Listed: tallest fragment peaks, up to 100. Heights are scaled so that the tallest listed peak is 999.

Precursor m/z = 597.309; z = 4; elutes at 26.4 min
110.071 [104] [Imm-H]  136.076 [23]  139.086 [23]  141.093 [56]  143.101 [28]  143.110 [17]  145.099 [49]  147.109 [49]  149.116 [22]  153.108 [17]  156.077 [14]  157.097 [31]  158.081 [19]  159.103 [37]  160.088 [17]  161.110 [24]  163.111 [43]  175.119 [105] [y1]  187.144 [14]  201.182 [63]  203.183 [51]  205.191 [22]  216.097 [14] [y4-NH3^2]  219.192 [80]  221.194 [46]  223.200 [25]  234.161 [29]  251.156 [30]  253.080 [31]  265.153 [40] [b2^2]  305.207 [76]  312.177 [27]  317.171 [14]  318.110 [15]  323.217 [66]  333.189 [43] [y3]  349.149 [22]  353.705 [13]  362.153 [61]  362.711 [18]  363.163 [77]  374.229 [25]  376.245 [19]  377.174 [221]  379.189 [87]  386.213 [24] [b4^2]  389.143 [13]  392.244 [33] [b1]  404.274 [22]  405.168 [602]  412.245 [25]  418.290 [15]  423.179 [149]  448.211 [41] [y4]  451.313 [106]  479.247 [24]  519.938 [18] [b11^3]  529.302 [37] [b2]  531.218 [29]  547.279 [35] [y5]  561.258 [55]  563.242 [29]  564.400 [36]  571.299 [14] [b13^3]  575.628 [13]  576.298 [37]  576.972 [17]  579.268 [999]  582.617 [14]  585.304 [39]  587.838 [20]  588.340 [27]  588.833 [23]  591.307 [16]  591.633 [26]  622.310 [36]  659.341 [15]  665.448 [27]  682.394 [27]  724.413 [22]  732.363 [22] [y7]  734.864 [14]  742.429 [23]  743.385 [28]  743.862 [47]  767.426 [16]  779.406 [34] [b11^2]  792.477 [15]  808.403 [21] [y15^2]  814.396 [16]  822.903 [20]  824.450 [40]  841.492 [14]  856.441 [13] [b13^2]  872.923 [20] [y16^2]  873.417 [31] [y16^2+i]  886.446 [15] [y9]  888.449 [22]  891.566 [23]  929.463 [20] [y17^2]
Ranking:
1. [iTRAQ8plex]-SHLENNRPTFGPGQVDSAR (prob. 90%)
Molecular formula: C94[13C]7H160N33[15N]O33; Calculated mass: 2385.2092 Da; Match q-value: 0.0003; Source protein: 26S proteasome non-ATPase regulatory subunit 2 (C7M84_001761, A0A3R7N7T1); Neutral mass: 2385.207 Da; Stretches of unproven order: N5-F10, S17-A18

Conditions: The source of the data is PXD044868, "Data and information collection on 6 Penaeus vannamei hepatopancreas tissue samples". Source species: Penaeus vannamei. Conditions of this sample: material: hepatopancreas; treatment: white spot syndrome virus infection; time: 12 h post infection. Enzymatic digestion was performed using trypsin. Spectra from Q Exactive HF.